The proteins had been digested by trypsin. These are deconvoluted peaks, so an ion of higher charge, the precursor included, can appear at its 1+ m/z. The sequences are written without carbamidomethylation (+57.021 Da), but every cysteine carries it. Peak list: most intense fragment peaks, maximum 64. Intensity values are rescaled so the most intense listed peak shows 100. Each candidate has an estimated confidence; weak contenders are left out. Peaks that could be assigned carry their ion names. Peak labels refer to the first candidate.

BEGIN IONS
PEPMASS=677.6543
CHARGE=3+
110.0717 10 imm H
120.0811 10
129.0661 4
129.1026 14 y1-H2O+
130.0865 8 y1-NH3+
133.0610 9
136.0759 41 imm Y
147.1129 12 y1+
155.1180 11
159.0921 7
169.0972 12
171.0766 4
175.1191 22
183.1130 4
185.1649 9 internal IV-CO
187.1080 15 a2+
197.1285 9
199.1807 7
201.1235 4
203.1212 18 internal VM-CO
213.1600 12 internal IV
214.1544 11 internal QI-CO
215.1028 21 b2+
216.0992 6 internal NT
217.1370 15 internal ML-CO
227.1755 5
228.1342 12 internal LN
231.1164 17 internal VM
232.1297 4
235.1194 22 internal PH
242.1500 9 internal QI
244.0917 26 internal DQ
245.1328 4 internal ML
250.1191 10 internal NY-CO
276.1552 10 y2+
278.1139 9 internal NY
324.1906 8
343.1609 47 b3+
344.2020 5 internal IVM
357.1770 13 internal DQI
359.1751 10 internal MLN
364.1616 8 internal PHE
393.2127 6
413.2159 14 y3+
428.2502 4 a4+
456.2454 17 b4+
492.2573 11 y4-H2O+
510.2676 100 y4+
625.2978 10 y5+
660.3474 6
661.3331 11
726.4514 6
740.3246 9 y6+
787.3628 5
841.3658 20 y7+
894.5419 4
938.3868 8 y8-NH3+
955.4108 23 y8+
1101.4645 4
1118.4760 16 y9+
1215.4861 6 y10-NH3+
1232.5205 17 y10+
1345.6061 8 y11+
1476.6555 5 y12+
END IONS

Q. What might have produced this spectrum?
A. VDQIVMLNYNTDDPHEK (99%)

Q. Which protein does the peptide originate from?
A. RING-type E3 ubiquitin transferase (LOC118268559, A0A9R0D421, Spodoptera frugiperda), residues 264 to 280.

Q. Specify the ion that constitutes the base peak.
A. For m/z 510.2676, the assignment is y4+: the last 4 residues (PHEK), charge 1+.